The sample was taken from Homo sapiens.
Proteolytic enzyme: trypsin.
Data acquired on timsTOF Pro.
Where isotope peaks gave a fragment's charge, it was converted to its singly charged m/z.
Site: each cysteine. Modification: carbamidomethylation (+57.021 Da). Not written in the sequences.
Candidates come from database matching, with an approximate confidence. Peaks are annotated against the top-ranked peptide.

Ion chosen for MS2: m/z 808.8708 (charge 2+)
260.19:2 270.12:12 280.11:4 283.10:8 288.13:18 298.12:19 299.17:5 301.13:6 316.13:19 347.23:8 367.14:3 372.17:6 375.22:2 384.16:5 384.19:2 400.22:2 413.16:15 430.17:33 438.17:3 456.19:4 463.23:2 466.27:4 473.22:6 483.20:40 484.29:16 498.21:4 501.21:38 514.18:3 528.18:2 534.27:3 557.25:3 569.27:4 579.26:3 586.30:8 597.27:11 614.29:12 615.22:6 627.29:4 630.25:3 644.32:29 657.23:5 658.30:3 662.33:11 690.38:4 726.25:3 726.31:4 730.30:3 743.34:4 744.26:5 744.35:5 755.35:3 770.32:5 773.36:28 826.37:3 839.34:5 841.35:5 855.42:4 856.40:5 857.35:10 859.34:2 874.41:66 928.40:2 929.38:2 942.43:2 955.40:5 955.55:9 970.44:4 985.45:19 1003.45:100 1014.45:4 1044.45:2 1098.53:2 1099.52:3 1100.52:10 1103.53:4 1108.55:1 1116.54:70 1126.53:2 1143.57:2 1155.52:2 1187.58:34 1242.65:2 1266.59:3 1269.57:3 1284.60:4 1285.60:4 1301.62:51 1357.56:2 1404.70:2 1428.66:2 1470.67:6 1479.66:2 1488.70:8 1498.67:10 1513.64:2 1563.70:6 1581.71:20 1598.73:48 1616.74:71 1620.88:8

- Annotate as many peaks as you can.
    260.19 y2 +LK
  347.23 y3 +S
  484.29 y4 +H
  644.32 y5 +C
  773.36 y6 +E
  874.41 y7 +T
  1003.45 y8 +E
  1116.54 y9 +L
  1187.58 y10 +A
  1301.62 y11 +N
  744.35 y12++ +W
  316.13 b2 +EW
  430.17 b3 +N
  501.21 b4 +A
  614.29 b5 +L
  743.34 b6 +E
  1357.56 b11
  466.27 y4-H2O
  627.29 y5-NH3
  755.35 y6-H2O
  856.40 y7-H2O
  985.45 y8-H2O
  1098.53 y9-H2O
  1284.60 y11-NH3
  1470.67 y12-NH3
  298.12 b2-H2O
  483.20 b4-H2O
  597.27 b5-NH3
  726.31 b6-NH3
  826.37 b7-H2O
  288.13 a2
  473.22 a4
  586.30 a5
  1616.74 prec
  299.17 int. NAL
  372.17 int. WNA
  498.21 int. CHSL
  1099.52 y9-H2O M+1
  1285.60 y11-NH3 M+1

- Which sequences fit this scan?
  #1 EWNALETECHSLK 0.99

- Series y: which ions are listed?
  y2, y3, y4, y5, y6, y7, y8, y9, y10, y11 and y12.

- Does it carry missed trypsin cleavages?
  It has none.